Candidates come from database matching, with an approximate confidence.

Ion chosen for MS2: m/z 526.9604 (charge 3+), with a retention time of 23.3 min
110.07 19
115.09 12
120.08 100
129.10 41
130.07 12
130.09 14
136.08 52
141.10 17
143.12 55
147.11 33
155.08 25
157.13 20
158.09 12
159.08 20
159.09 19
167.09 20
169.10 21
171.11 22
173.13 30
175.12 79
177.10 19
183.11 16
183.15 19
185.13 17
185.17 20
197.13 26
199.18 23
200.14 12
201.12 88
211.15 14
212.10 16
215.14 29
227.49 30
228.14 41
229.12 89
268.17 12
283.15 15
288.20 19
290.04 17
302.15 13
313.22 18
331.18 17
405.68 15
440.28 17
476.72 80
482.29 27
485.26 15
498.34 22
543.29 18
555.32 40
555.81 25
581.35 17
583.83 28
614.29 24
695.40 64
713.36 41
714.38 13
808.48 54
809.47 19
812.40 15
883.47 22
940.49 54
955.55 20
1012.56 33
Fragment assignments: 175.12 y1 +R, 288.20 y2 +L, 482.29 y3 +H[Carbamidomethyl], 581.35 y4 +V, 695.40 y5 +N, 808.48 y6 +I, 955.55 y7 +F, 1012.56 y8 +G, 555.32 y9 2+ +P, 583.83 y10 2+ +G, 229.12 b2 +VE, 158.09 y1-NH3, 201.12 a2, 212.10 internal GPG, 302.15 internal PGF, 110.07 Imm-H, 120.08 Imm-F
Peptide: VEIAGPGFINVH[Carbamidomethyl]LR (90%)
Modifications: carbamidomethylation on H12 | Calculated monoisotopic mass: 1577.8678 Da | Precursor mass error: -5.3 ppm | Source protein: Arginine--tRNA ligase, cytoplasmic (RARS1, P54136)

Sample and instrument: The sample was obtained from Homo sapiens. The digestion used trypsin. The measurements used Q Exactive HF as the mass spectrometer and HCD for fragmentation.